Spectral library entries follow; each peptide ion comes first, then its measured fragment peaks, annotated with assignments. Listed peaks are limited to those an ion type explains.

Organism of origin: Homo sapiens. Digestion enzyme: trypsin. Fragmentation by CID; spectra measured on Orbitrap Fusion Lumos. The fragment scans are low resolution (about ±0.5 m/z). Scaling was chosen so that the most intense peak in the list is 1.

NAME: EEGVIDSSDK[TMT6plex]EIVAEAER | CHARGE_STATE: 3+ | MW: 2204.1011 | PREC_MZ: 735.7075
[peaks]
(397.18,0.13) [b4-H2O]
(504.16,0.06) [y4]
(510.15,0.07) [b5-H2O]
(575.18,0.28) [y5]
(636.32,0.08) [b10-H2O++]
(637.54,0.16) [y9++]
(674.30,0.35) [y6]
(675.32,0.10) [y6 M+1]
(694.95,0.06) [y10++]
(700.83,0.15) [b11-H2O++]
(709.97,0.11) [b11++]
(712.32,0.05) [b7-H2O]
(757.29,0.08) [b12-H2O++]
(766.64,0.15) [b12++]
(781.98,0.22) [y12++]
(787.31,0.21) [y7]
(788.31,0.05) [y7 M+1]
(806.81,0.10) [b13-H2O++]
(839.58,0.59) [y13++]
(896.10,1.00) [y14++]
(899.42,0.05) [y8-NH3]
(974.14,0.24) [y16++]
$$$$
Match probability: 99%